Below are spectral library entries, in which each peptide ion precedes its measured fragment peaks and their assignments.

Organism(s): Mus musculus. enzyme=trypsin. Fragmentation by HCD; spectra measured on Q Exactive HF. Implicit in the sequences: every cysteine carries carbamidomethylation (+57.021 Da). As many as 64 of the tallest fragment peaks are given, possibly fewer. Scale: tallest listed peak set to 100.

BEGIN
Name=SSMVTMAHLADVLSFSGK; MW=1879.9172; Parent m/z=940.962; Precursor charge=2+
120.0808=59 "imm(F)"
129.1019=100 "y1-H2O"
130.0859=27 "y1-NH3"
136.0751=19
147.1123=43 "y1"
169.0967=12
169.1329=14
173.1276=11 "VT-CO internal"
175.0701=15 "b2"
175.1178=17
186.1232=30 "y2-H2O"
197.1275=17
201.1231=19 "VT internal"
203.1205=15
204.1336=62 "y2"
209.1027=13 "AH internal"
288.1003=83 "b3-H2O"
291.1651=94 "y3"
304.9813=12
306.1107=61 "b3"
314.1503=14 "MVT-H2O internal"
322.1841=17 "AHL internal"
332.1614=15 "MVT internal"
376.2584=13
377.1810=16 "a4"
389.1462=11
405.1782=24 "b4"
437.2120=16 "HLAD internal"
438.2331=54 "y4"
488.2148=32 "b5-H2O"
506.2239=26 "b5"
525.2653=74 "y5"
536.2788=13
587.3113=17 "y11++"
607.3134=16
619.2530=17 "b6-H2O"
638.3515=40 "y6"
649.3598=13
690.2898=13 "b7-H2O"
708.3047=15 "b7"
737.4154=43 "y7"
738.8777=14 "y14++"
740.3350=13
788.4080=15 "y15++"
817.3571=23
839.4046=20 "b16++"
845.3562=40 "b8"
852.4440=29 "y8"
923.4805=64 "y9"
925.4494=12
930.4504=13 "a9"
952.4821=14
958.4475=35 "b9"
1029.4781=23 "b10"
1036.5630=78 "y10"
1144.5093=40 "b11"
1173.6206=89 "y11"
1243.5764=46 "b12"
1244.6498=59 "y12"
1356.6791=18
1357.6560=13
1375.6974=30 "y13"
1425.6904=21 "b14-H2O"
1476.7438=47 "y14"
END
Posterior probability: 99%

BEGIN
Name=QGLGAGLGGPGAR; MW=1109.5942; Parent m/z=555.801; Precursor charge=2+
120.0810=10
127.0866=2
129.0658=2
129.1020=33
130.0860=10
136.0752=19
140.0704=3
143.1179=6
147.1121=15
155.0810=12
158.0922=5 "a2"
159.0913=2
166.0607=16
168.0769=6 "b2-H2O"
171.1125=5
173.1278=2
175.1187=22 "y1"
185.0911=2
186.0875=6 "b2"
195.1131=2
199.1802=3
212.1023=6 "GGP internal"
228.1119=2
228.1343=7 "GLG internal"
235.1181=2
238.1179=8
240.1345=2
242.1479=3 "LGA internal"
244.1644=11
249.1589=7
255.1456=5
256.1277=11
272.1709=3
273.1332=20
277.1535=6
278.1553=15
279.1534=8
282.1434=12 "b3-NH3"
284.1021=30
288.2030=12
299.1715=3 "b3"
301.1285=100
311.1717=3
339.1654=7 "b4-NH3"
341.1474=6
457.2491=2 "y5"
459.2550=5
467.2231=2 "b6-NH3"
514.2712=12 "y6"
525.3032=14
526.3058=15
538.2413=6
539.2915=2
546.7970=10 "p-H2O++"
569.3409=2
684.3766=13 "y8"
713.4268=6
715.3560=2
755.4151=2 "y9"
796.4675=2
812.4322=14 "y10"
824.4576=4
925.5100=2 "y11"
982.5331=3 "y12"
END
Posterior probability: 99%